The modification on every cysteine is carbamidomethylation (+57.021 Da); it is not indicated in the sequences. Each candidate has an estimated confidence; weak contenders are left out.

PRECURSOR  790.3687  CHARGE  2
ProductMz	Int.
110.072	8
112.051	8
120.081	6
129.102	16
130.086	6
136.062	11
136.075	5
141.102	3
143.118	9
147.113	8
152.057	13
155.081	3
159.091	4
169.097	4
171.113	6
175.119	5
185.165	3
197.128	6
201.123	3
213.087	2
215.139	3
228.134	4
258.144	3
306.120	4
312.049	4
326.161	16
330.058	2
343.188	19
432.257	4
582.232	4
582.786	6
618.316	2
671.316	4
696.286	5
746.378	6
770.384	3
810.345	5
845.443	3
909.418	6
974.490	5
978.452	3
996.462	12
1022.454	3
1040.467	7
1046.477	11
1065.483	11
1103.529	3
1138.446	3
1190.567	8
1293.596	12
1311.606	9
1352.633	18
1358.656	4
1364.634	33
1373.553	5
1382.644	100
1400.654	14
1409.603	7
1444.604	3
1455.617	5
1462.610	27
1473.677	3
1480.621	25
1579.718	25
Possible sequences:
- AVSEFHVCCETLK, 0.90
PTMs: only the fixed ones
Matched intensity: 19%
From protein: Sphingomyelin phosphodiesterase 2 (Smpd2, O70572)
Species: Mus musculus
Assigned peaks:
1579.718  p
129.102  y1-H2O
1046.477  y8
143.118  a2
110.072  immonium H
147.113  y1
120.081  immonium F
130.086  y1-NH3
909.418  y7
171.113  b2
810.345  y6
671.316  b6
258.144  b3
770.384  b7

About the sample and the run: The analysed material came from Mus musculus. Recorded for this sample: strain: NOD; material: pancreatic islets. The digestion used trypsin. Acquisition instrument: timsTOF. Multiply charged fragments may be listed at their singly charged m/z, since the data were charge-deconvoluted.